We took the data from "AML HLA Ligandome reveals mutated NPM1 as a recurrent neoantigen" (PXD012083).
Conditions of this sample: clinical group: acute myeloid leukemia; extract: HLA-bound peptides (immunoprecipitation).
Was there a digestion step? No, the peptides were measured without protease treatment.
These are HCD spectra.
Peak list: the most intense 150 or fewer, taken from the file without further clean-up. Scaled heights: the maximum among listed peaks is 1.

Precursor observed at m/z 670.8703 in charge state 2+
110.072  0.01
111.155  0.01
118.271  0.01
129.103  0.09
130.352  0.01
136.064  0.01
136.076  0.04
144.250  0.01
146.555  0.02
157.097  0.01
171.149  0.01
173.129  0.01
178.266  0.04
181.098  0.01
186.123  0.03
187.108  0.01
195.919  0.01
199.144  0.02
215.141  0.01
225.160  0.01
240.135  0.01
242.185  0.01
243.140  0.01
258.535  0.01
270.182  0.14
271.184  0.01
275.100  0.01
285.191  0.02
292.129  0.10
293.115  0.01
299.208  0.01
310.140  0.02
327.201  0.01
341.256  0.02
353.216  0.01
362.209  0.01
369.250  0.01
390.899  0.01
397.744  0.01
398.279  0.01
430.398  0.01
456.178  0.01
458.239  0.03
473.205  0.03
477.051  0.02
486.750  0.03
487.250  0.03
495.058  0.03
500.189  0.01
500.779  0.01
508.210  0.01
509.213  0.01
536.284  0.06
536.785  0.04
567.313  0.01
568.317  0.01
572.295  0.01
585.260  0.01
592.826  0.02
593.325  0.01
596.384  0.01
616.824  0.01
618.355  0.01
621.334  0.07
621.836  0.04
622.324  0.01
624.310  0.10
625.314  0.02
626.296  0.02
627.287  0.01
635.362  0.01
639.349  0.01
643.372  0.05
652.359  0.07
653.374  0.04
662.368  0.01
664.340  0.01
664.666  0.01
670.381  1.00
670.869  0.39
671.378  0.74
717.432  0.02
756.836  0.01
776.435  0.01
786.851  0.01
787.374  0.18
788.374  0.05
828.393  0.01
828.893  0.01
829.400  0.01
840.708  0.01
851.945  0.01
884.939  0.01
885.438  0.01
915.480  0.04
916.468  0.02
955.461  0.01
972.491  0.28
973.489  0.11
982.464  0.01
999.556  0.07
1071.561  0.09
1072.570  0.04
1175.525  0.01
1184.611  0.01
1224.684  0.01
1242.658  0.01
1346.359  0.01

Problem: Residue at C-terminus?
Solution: Alanine, i.e. A.

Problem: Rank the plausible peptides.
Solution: VGIVGKYGTRYGA
Reliability: high
Also possible: nothing close

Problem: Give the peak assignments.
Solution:
| m/z | ion |
|---|---|
| 310.140 | y3 |
| 624.310 | y6 |
| 787.374 | y7 |
| 458.239 | y8++ |
| 972.491 | y9 |
| 486.750 | y9++ |
| 1071.561 | y10 |
| 536.284 | y10++ |
| 592.826 | y11++ |
| 621.334 | y12++ |
| 157.097 | b2 |
| 270.182 | b3 |
| 369.250 | b4 |
| 717.432 | b7 |
| 292.129 | y3-H2O |
| 955.461 | y9-NH3 |
| 129.103 | a2 |
| 242.185 | a3 |
| 341.256 | a4 |
| 670.869 | parent++ |
| 186.123 | int GK |
| 285.191 | int VGK |
| 327.201 | int GIVG |
| 398.279 | int IVGK |
| 136.076 | imm(Y) |
| 271.184 | b3 isotope |
| 487.250 | y9++ isotope |
| 536.785 | y10++ isotope |
| 593.325 | y11++ isotope |
| 621.836 | y12++ isotope |
| 625.314 | y6 isotope |
| 788.374 | y7 isotope |
| 973.489 | y9 isotope |
| 1072.570 | y10 isotope |

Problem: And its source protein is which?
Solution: Large ribosomal subunit protein eL43 (RPL37A, P61513), residues 8 to 20.